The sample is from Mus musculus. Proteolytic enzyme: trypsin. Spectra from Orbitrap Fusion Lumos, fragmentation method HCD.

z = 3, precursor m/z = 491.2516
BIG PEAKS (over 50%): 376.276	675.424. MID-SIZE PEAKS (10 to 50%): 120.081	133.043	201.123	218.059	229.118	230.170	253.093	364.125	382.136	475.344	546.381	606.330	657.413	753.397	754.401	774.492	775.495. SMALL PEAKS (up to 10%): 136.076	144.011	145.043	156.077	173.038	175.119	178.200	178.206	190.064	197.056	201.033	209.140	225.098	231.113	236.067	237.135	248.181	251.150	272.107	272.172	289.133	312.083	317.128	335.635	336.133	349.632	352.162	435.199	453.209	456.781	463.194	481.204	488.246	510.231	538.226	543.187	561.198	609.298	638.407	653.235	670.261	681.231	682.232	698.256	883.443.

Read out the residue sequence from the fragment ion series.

The neutral mass of the precursor (m/z 491.2516, 3+) is 1470.733 Da.

The y ladder begins at 19.018 (water plus a proton) and is read from the C-terminus:
y1 376.276: +357.258 = K(+229.16)
y2 475.344: +99.068 = V
y3 546.381: +71.037 = A
y4 675.424: +129.043 = E
y5 774.492: +99.068 = V
Beyond the last y ion, up to the whole peptide (MH+): 697.25 = an unread stretch

The b series is read from the N-terminus and starts from a proton (1.007):
b2 218.059: +217.052 = a gap (could be C(+57.02) + G, in either order)
b3 317.128: +99.069 = V
b5 561.198: +244.070 = a gap (could be D + E, or M(+15.99) + P, in either order)
b6 698.256: +137.058 = H

Putting the steps together: [217.052]V[244.070]HVEAVK[+229.1629]. This is not a full sequence.

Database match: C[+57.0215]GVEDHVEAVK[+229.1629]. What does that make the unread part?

The gap of 217.052 is C[+57.0215]G, calculated 217.052.
The gap of 244.070 is ED, calculated 244.070.
The peptide's calculated mass is 1470.734 Da.

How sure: 0.99
Peak annotations:
  133.04 a1
  190.06 a2
  201.12 internal VE-CO
  209.14 internal HV-CO
  218.06 b2
  225.10 internal DH-CO
  229.12 internal VE
  230.17 cleaved tag
  237.14 internal HV
  253.09 internal DH
  289.13 a3
  317.13 b3
  349.63 b6^2
  352.16 internal DHV
  364.13 internal EDH-H2O
  376.28 y1
  382.14 internal EDH
  475.34 y2
  481.20 internal VEDH
  543.19 b5-H2O
  546.38 y3
  561.20 b5
  657.41 y4-H2O
  670.26 a6
  675.42 y4
  698.26 b6
  774.49 y5